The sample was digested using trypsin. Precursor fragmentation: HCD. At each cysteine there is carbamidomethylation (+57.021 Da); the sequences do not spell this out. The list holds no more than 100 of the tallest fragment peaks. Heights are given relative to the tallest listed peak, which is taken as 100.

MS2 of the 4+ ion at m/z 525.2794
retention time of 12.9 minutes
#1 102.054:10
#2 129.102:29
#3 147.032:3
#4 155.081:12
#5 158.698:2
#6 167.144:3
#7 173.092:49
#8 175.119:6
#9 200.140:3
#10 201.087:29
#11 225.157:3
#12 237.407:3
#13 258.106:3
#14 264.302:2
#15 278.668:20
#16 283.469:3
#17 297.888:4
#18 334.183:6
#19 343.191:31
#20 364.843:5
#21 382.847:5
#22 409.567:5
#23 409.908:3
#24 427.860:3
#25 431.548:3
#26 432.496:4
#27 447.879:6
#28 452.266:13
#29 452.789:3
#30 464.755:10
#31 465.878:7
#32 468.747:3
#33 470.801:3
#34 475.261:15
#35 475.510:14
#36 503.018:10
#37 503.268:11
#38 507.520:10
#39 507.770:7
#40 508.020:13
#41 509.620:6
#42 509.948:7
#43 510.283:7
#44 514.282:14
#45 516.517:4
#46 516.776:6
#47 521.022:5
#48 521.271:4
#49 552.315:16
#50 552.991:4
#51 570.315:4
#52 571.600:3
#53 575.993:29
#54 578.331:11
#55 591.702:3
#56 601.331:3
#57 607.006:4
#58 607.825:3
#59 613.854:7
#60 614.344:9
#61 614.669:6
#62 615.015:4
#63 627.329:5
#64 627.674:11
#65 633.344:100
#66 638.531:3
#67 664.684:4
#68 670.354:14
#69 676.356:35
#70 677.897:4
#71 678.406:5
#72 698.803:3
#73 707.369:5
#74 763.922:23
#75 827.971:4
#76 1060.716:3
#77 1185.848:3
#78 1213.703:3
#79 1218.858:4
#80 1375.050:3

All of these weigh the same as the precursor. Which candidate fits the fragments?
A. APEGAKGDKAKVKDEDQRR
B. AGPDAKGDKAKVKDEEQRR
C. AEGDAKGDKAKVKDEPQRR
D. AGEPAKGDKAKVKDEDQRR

AEGDAKGDKAKVKDEPQRR, listed as C.

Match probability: 0.99
Ions assigned:
mz,ion
102.054,imm E
173.092,a2
175.119,y1
200.140,internal AK
201.087,b2
258.106,b3
278.668,y4^2
334.183,y5-H2O^2
343.191,y5^2
409.567,y10^3
452.266,y11^3
464.755,y7^2
475.261,y17^4
475.510,y17^4 iso1
507.520,y18^4
507.770,y18^4 iso1
508.020,y18^4 iso2
509.620,y13^3
514.282,y8^2
521.022,p-NH3^4
521.271,p-NH3^4 iso1
552.315,y14^3
575.993,y15^3
578.331,y9^2
613.854,y10^2
614.344,y16^3
633.344,y17^3
676.356,y18^3
677.897,y11^2
707.369,b14^2
763.922,y13^2
827.971,y14^2